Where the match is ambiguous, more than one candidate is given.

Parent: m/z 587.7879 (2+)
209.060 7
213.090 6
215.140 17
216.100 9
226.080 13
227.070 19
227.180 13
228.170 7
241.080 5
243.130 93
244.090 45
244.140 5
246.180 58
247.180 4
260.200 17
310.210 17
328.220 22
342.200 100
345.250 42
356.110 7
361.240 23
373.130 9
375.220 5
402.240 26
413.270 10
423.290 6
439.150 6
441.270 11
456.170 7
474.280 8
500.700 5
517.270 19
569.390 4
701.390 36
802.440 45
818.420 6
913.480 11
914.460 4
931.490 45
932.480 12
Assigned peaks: 402.240 [y3], 517.270 [y4], 701.390 [y6], 802.440 [y7], 931.490 [y8], 244.090 [b2], 373.130 [b3], 342.200 [y6-H2O^2], 913.480 [y8-H2O], 914.460 [y8-NH3], 226.080 [b2-H2O], 227.070 [b2-NH3], 356.110 [b3-NH3], 456.170 [b4-H2O], 216.100 [a2], 215.140 [internal-TL]
Ranked matches:
1. DQETLADNIR [99%]
Molecular formula: C47H79N15O20
Calculated monoisotopic mass: 1173.5626 Da
Precursor error: -1.1 ppm
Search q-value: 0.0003
Protein's organism: Rattus norvegicus

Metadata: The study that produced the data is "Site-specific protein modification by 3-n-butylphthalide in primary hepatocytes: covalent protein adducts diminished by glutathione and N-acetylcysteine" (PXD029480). Species: Rattus norvegicus. The digesting enzyme was trypsin. MS instrument: Q Exactive HF-X.